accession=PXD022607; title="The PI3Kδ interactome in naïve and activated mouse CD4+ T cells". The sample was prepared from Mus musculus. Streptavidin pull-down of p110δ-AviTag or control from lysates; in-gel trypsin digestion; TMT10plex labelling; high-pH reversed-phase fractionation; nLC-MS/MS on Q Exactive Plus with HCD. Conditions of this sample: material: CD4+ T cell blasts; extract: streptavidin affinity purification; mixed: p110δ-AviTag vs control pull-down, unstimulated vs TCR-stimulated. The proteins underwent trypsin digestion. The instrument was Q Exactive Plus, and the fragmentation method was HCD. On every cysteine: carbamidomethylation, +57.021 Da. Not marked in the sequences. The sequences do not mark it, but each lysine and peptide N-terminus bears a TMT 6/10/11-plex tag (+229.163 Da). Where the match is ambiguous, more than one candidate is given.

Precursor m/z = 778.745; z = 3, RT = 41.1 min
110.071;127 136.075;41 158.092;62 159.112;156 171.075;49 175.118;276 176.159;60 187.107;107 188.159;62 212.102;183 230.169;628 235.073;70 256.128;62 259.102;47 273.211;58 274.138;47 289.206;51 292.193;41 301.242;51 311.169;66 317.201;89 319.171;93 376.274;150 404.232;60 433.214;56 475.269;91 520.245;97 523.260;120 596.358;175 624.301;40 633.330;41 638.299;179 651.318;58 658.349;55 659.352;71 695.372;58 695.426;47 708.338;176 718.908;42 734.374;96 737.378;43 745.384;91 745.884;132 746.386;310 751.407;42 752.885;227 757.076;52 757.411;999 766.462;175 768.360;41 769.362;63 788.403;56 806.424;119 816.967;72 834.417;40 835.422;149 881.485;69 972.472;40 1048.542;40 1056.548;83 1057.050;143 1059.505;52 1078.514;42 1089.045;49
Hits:
1. SSAM[+31.9898]PVM[+15.9949]KDDAVGYK, probable, 90%
Formula: C92[13C]12H171N20[15N]3O32S2; Monoisotopic mass: 2333.2216 Da; From protein: Transcriptional regulator Kaiso (Zbtb33, Q8BN78); Organism: Mus musculus; Observed mass: 2333.213 Da
Peaks accounted for:
  136.075 imm. Y
  230.169 whole tag
  289.206 a(1)
  317.201 b(1)
  376.274 y(1)
  404.232 b(2)
  475.269 b(3)
  596.358 y(3)
  638.299 b(4)
  695.426 y(4)
  757.411 p-CH4SO³⁺
  766.462 y(5)
  806.424 a(6)
  834.417 b(6)
  881.485 y(6)